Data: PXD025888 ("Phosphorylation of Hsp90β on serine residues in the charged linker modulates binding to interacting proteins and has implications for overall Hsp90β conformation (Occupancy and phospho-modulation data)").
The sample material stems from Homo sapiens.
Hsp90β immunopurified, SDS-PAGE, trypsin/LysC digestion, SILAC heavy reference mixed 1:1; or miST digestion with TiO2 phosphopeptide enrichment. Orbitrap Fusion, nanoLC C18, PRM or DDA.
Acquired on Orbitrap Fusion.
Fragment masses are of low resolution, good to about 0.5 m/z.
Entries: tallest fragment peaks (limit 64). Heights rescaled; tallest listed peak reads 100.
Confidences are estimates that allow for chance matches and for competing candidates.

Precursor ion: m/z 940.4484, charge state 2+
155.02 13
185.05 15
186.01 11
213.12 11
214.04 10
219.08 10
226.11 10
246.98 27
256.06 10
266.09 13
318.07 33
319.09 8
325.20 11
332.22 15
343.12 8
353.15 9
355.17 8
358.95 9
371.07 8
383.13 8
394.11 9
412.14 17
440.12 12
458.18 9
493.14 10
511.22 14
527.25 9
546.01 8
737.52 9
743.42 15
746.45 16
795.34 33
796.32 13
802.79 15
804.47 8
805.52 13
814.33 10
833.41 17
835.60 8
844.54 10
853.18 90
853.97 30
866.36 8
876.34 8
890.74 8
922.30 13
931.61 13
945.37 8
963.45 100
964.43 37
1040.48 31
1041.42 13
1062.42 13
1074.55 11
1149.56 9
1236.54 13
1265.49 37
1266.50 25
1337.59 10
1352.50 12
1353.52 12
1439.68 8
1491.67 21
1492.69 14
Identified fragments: y1 +K[Label:13C(6)15N(2)] 155.02; y3 +AE 355.17; y8 795.34; y9 +A 866.36; y10 +P 963.45; y11 +V 1062.42; y12 +S 1149.56; y13 +S 1236.54; y14 +T 1337.59; y16 +PG 1491.67; y16^2 746.45; b2 +DM 246.98; b3 +A 318.07; y2-H2O 266.09; y10-H2O 945.37; b4-H2O 371.07; b14-H2O 1265.49; a2 219.08; a5 458.18; precursor-H2O^2 931.61; y8 iso1 796.32; y10 iso1 964.43; b14-H2O iso1 1266.50; y16 iso1 1492.69
Assignment: DMAAPGTSSVPAPTAGNAEK[Label:13C(6)15N(2)] (0.98)
Error: -2.7 ppm
Bonds covered: 12 of 19
Neutral mass: 1878.882 Da